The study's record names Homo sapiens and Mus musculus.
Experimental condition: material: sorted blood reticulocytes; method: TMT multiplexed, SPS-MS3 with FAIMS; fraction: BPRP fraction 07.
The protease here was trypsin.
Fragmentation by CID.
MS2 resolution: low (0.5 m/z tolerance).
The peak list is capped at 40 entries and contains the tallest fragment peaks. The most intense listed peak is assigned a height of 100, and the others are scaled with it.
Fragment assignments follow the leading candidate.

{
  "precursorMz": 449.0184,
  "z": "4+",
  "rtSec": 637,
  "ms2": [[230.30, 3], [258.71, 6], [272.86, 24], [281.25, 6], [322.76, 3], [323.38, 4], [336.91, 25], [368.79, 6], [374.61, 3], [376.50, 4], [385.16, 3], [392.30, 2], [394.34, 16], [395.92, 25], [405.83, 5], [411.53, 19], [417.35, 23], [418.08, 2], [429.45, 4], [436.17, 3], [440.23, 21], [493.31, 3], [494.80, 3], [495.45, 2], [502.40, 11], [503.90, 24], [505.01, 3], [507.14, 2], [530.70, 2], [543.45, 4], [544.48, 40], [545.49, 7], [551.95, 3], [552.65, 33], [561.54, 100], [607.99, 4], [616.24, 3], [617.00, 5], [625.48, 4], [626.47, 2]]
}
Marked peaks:
y3++ 395.92
y5++ 503.90
y6++ 561.54
y7++ 625.48
y7+++ 417.35
b2 544.48
b2++ 272.86
b3++ 336.91
b4++ 394.34
b6++ 502.40
b2 isotope 545.49
Proposed peptide: K[TMT6plex]WQDDTGK[TMT6plex]K[TMT6plex]
Conf.: 70%
Alternative assignments: other - 30%
Precursor neutral mass: 1792.044 Da